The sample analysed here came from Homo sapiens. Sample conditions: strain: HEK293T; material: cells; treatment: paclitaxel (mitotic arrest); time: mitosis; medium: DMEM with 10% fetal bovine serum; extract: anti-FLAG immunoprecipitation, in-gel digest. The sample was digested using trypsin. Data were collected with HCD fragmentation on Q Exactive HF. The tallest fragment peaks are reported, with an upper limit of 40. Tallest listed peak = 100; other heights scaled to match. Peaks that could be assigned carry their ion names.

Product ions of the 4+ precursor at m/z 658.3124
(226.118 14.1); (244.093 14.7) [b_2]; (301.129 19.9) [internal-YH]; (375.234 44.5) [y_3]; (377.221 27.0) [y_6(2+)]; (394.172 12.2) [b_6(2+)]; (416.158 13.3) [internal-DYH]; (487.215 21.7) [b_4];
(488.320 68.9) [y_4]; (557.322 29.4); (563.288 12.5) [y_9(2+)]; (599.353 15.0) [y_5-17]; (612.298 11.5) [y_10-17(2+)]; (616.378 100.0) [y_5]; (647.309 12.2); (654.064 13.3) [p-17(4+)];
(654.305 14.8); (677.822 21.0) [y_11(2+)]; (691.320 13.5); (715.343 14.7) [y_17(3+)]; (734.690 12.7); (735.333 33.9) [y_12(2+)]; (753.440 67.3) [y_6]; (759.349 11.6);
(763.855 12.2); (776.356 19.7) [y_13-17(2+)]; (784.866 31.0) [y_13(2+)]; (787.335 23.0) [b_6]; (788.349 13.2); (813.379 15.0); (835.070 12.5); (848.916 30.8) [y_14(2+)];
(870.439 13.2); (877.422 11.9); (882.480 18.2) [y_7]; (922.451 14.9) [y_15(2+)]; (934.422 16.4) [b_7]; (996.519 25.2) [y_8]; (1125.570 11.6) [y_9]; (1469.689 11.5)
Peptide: [Carbamidomethyl]-ADKDYHFKVDNDENEHQLSLR
Certainty: 75%